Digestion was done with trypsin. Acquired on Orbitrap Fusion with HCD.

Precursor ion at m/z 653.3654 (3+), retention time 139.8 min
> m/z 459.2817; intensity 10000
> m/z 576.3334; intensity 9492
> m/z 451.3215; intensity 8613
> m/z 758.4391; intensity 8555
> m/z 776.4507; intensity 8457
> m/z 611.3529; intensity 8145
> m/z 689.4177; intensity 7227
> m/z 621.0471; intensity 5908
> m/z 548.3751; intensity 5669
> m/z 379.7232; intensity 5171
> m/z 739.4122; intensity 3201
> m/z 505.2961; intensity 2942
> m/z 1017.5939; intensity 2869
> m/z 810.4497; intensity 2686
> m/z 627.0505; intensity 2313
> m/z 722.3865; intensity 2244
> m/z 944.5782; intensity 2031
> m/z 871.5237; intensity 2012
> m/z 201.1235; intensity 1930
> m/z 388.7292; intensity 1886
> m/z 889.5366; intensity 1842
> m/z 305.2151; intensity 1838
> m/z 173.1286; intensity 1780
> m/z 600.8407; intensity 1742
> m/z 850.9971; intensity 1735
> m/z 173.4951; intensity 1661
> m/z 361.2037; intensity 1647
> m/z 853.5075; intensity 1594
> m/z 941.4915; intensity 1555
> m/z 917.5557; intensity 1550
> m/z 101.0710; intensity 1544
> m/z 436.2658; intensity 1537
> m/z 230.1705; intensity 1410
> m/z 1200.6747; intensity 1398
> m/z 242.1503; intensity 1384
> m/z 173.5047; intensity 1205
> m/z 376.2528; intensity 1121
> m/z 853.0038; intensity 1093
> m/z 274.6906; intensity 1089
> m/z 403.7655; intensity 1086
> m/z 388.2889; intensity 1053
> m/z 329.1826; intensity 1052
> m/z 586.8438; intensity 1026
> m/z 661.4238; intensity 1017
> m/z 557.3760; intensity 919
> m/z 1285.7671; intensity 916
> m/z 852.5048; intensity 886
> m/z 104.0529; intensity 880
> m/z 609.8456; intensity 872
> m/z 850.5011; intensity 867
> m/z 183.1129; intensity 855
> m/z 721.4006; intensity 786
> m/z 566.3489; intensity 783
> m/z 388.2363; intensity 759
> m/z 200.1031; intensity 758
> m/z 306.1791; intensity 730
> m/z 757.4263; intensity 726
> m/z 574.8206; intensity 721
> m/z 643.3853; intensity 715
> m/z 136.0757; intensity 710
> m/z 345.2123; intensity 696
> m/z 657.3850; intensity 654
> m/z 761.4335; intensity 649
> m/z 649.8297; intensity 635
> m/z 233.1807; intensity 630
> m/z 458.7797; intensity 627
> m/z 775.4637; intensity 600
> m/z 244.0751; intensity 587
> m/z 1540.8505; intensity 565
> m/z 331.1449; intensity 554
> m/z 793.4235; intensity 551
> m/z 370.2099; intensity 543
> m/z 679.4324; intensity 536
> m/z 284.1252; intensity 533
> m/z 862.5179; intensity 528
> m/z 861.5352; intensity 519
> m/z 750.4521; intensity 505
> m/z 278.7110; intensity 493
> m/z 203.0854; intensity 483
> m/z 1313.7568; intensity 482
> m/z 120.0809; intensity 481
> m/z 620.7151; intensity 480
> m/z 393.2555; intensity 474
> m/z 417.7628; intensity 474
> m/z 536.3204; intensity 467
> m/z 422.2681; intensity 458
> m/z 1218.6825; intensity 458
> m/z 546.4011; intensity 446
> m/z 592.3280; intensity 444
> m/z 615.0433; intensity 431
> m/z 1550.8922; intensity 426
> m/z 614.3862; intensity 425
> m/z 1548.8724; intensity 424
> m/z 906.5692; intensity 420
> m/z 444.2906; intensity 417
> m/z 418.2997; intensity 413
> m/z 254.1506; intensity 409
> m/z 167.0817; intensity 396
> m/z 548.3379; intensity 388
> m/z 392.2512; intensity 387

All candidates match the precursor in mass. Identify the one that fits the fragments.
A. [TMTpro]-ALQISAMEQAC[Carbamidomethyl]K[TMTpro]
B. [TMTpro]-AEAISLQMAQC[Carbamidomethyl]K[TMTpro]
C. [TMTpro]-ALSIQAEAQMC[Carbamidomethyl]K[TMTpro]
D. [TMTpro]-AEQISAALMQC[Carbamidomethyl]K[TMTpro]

Pick B, [TMTpro]-AEAISLQMAQC[Carbamidomethyl]K[TMTpro]. Tally of matched b and y ions: 5 for A, 14 for B, 6 for C and 7 for D.

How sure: good, 90%
Identified fragments: 101.0710 (imm Q), 104.0529 (imm M), 173.1286 (internal-IS-CO), 183.1129 (internal-IS-H2O), 200.1031 (internal-AQ), 201.1235 (internal-IS), 203.0854 (internal-MA), 242.1503 (internal-LQ), 305.2151 (cleaved tag), 306.1791 (y2 2+), 329.1826 (internal-SLQ), 331.1449 (internal-QMA), 370.2099 (y3 2+), 376.2528 (b1), 451.3215 (y1), 505.2961 (b2), 548.3379 (a3), 576.3334 (b3), 611.3529 (y2), 661.4238 (a4), 689.4177 (b4), 721.4006 (y3-H2O), 722.3865 (y3-NH3), 739.4122 (y3), 758.4391 (b5-H2O), 776.4507 (b5), 793.4235 (y4-NH3), 810.4497 (y4), 861.5352 (a6), 871.5237 (b6-H2O), 889.5366 (b6), 941.4915 (y5), 1017.5939 (b7)